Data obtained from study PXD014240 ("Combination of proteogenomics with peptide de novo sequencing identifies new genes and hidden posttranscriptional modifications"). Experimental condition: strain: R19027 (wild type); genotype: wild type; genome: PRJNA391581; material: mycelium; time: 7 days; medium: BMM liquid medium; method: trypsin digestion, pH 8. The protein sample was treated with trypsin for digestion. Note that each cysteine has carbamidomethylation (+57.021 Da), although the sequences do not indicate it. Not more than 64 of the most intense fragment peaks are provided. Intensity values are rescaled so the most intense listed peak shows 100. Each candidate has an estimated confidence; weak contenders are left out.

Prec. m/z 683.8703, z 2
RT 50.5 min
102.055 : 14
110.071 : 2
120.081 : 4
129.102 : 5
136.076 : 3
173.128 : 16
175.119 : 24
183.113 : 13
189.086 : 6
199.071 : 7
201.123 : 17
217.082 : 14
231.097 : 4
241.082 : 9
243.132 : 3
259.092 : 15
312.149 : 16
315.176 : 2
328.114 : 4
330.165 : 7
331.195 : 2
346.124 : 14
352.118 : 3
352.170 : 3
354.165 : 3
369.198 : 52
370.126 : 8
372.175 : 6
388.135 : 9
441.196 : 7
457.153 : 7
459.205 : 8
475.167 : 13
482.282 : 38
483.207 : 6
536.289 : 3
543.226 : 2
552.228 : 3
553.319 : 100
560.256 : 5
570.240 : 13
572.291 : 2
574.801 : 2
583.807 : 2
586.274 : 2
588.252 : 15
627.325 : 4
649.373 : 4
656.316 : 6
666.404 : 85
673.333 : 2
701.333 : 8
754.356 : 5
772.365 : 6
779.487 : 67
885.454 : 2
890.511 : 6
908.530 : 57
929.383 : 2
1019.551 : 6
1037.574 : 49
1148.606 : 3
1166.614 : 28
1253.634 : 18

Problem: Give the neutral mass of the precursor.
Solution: Result 1365.726 Da; calc: (m/z − 1.00728) × 2.

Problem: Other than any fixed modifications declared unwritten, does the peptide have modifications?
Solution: No, there is none to report.

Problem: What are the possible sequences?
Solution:
* LSEEELLALGHR, 0.99

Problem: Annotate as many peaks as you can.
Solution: 102.055 (imm. E), 110.071 (imm. H), 173.128 (a(2)), 175.119 (y(1)), 183.113 (b(2)-H2O), 189.086 (internal SE-CO), 199.071 (internal SE-H2O), 201.123 (b(2)), 217.082 (internal SE), 231.097 (internal EE-CO), 241.082 (internal EE-H2O), 243.132 (internal EL), 259.092 (internal EE), 328.114 (internal SEE-H2O), 330.165 (b(3)), 346.124 (internal SEE), 352.170 (y(3)-NH3), 354.165 (internal EEL-H2O), 369.198 (y(3)), 370.126 (internal EEE-H2O), 372.175 (internal EEL), 388.135 (internal EEE), 441.196 (b(4)-H2O), 459.205 (b(4)), 475.167 (internal SEEE), 482.282 (y(4)), 536.289 (y(5)-NH3), 553.319 (y(5)), 560.256 (a(5)), 570.240 (b(5)-H2O), 574.801 (y(10)-H2O^2), 583.807 (y(10)^2), 588.252 (b(5)), 627.325 (y(11)^2), 649.373 (y(6)-NH3), 666.404 (y(6)), 701.333 (b(6)), 779.487 (y(7)), 885.454 (b(8)), 890.511 (y(8)-H2O), 908.530 (y(8)), 1037.574 (y(9)), 1148.606 (y(10)-H2O), 1166.614 (y(10))

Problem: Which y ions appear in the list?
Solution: y1, y3, y4, y5, y6, y7, y8, y9, y10 and y11.